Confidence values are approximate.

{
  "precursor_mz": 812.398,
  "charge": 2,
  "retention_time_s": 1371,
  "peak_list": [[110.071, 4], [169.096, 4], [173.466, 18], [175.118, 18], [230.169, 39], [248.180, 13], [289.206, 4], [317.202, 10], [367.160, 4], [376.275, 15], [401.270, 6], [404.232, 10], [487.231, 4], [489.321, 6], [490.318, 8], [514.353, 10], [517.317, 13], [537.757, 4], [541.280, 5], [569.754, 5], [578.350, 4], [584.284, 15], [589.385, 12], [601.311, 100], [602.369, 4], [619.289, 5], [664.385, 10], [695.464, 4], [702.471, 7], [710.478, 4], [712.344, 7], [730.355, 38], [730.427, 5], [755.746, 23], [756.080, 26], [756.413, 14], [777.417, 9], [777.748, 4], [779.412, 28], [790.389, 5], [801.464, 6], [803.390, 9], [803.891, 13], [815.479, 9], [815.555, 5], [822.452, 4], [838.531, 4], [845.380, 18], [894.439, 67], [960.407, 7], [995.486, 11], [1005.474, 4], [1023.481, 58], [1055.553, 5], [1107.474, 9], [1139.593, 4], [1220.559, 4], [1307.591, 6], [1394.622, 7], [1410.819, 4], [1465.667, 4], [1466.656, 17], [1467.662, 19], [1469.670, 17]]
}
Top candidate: [+229.1629]-SSLFDDEPPMTR
Confidence: secure
Next best: none in contention
Modified residues: a TMT 6/10/11-plex tag on the N-terminus
Formula: C67[13C]4H111N16[15N]O24S
From protein: Sorting nexin MVP1 (CTHT_0072190, G0SFU7)
Measured neutral mass: 1622.781 Da
Matched peaks: 601.311 y5, 894.439 b6, 1023.481 b7, 230.169 cleaved tag, 730.355 y6, 779.412 b5, 175.118 y1, 845.380 y7, 584.284 y5-NH3, 517.317 b3, 803.891 precursor-H2O²⁺ isotope, 995.486 a7, 317.202 b1, 664.385 b4, 404.232 b2, 1107.474 y9, 803.390 precursor-H2O²⁺, 960.407 y8, 712.344 y6-H2O, 1307.591 y11, 489.321 a3, 1005.474 b7-H2O, 289.206 a1, 487.231 y4-NH3, 1220.559 y10

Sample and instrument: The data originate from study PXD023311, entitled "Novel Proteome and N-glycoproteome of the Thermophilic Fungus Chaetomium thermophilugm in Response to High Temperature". The sample material stems from Thermochaetoides thermophila. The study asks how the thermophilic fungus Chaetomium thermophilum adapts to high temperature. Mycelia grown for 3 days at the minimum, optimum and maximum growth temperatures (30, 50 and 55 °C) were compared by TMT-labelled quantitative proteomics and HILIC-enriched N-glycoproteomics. Conditions of this sample: strain: CGMCC 3.17990; material: mycelium; medium: CCM medium; time: 3 days growth; temperature: 30, 50 and 55 °C mixed in one TMT set; fraction: 7. The digestion used trypsin. Fragmentation by HCD; spectra measured on Q Exactive Plus.